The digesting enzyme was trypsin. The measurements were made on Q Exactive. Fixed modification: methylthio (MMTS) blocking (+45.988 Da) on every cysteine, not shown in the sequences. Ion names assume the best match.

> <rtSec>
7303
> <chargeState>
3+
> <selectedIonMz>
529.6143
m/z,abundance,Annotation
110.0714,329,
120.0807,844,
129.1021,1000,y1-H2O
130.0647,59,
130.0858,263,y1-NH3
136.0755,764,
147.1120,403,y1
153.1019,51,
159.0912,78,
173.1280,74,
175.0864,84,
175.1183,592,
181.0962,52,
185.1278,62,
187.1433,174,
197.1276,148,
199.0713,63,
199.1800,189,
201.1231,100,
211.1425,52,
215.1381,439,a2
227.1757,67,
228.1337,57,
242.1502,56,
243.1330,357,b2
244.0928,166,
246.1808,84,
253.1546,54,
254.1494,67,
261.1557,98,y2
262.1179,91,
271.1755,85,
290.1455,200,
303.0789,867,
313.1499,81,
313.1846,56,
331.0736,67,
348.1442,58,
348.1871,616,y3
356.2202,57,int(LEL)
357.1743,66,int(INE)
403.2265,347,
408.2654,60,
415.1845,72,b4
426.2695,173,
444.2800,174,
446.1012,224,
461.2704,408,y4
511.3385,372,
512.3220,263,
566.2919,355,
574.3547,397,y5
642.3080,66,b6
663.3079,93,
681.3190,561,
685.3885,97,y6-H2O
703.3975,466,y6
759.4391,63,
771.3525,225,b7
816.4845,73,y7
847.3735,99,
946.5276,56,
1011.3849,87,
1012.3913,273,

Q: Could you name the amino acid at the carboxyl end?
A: K (lysine).

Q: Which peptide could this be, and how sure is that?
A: LEDGINELELISNK (very high)

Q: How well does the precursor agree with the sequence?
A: From the calculated m/z, 529.6139, an error of +0.7 ppm follows.